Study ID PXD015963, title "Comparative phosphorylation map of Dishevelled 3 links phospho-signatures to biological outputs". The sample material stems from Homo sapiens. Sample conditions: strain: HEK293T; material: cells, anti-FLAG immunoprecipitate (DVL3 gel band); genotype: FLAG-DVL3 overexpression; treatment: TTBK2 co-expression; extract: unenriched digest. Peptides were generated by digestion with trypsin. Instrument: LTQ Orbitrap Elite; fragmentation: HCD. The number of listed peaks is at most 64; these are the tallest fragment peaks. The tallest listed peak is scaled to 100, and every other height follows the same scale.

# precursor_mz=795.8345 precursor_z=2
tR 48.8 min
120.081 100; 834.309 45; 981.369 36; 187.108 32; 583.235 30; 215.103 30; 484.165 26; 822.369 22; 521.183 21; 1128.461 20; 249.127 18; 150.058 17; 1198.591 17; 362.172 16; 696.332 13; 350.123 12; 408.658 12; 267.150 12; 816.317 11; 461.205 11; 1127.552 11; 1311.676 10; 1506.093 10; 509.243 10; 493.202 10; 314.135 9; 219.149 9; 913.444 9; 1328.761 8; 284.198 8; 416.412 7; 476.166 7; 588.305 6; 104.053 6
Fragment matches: y1 +M at 150.058, y2 +V at 249.127, b3 +M[Oxidation]AM at 350.123, b5 +GN at 521.183, b8 +PSE at 834.309, b9 +F at 981.369, b10 +F at 1128.461, internal VD-CO at 187.108, internal VD at 215.103, internal PSE at 314.135, internal FVD at 362.172, internal PSEF at 461.205, internal FFVD at 509.243, immonium M at 104.053, immonium F at 120.081
What it could be:
#1 M[Oxidation]AMGNPSEFFVDVM, probability 55%
#2 MAM[Oxidation]GNPSEFFVDVM, probability 45%